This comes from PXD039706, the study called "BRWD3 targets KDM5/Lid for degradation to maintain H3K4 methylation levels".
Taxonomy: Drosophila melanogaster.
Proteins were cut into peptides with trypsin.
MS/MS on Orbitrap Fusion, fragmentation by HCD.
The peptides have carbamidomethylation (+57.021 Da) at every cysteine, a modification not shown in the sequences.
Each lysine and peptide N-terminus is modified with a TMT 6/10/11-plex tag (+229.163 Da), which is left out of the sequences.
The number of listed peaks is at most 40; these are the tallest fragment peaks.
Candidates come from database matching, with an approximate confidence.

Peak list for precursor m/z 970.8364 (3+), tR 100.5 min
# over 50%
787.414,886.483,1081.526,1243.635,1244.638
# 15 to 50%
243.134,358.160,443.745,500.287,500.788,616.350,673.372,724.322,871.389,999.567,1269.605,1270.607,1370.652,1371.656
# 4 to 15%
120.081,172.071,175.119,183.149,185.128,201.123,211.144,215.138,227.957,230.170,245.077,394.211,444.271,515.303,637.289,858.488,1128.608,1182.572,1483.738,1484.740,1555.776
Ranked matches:
* VDATGNVLEDIALTSTPLFSSSSGGSR [99%]
PTMs: only the fixed ones | Molecular formula: C121[13C]4H205N32[15N]O46 | Monoisotopic mass: 2909.4821 Da | Mass error: +1.8 ppm | Backbone bonds with an ion: 17 of 26 | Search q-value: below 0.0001 | Order taken from the database: V1-A3, I11-A12, P17-L18, S21-S26
Fragment assignments:
120.081: imm. F
172.071: GN internal
175.119: y1+
183.149: PL-CO internal
185.128: IA internal
211.144: PL internal
215.138: LT internal
230.170: cleaved tag
243.134: LE internal
245.077: ED internal
358.160: LED internal
515.303: b3+
616.350: b4+
637.289: y7+
673.372: b5+
724.322: y8+
787.414: b6+
858.488: a7+
871.389: y9+
886.483: b7+
999.567: b8+
1081.526: y11+
1128.608: b9+
1182.572: y12+
1243.635: b10+
1244.638: b10+ 13C
1269.605: y13+
1270.607: y13+ 13C
1370.652: y14+
1371.656: y14+ 13C
1483.738: y15+